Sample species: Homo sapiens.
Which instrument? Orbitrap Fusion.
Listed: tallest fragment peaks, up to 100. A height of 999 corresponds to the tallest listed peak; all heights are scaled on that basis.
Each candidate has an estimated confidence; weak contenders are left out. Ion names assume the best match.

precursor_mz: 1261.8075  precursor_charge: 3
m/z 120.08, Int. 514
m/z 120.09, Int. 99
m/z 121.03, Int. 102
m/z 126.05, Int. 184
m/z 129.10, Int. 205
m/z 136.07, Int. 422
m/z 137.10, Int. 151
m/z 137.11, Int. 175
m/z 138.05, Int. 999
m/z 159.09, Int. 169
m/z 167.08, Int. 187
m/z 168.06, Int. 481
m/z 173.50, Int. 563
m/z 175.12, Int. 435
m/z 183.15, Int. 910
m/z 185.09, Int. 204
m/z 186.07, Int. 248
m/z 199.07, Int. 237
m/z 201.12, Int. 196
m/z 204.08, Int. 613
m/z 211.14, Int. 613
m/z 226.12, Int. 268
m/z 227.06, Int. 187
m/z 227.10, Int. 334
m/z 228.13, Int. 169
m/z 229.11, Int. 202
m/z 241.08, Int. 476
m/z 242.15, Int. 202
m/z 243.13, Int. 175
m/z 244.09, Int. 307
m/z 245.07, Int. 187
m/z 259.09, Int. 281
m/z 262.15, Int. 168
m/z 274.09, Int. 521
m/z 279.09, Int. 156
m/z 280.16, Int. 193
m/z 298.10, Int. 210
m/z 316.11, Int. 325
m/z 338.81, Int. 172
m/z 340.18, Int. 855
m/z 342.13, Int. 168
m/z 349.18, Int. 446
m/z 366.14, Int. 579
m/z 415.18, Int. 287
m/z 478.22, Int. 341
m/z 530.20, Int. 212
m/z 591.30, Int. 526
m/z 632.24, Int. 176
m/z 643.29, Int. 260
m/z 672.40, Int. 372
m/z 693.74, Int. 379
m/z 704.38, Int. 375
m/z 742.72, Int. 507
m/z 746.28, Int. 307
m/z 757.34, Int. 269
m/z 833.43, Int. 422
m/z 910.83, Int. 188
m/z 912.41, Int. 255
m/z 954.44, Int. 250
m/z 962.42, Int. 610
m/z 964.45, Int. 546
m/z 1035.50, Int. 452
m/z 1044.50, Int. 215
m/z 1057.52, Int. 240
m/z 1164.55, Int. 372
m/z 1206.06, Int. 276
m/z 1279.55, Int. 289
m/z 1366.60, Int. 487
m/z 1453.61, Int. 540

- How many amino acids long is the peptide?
  31 residues long.

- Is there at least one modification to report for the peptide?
  Yes, modified as follows: phosphorylation on T7 and phosphorylation on S8.

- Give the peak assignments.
  175.12  y1 +R
262.15  y2 +S
349.18  y3 +S
478.22  y4 +E
591.30  y5 +L
704.38  y6 +L
833.43  y7 +E
964.45  y8 +M
1035.50  y9 +A
1164.55  y10 +E
1279.55  y11 +D
1366.60  y12 +S
1453.61  y13 +S
962.42  y17++
632.24  b5
746.28  b6 +N
742.72  b12-H3PO4++
298.10  internal-DEA-H2O
316.11  internal-DEA
340.18  internal-PIE
120.08  imm(F)

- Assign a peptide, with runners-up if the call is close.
  RDDNMNT[+79.9663]S[+79.9663]EDEDMFPIEMSSDEAMELLESSR, very high, 98%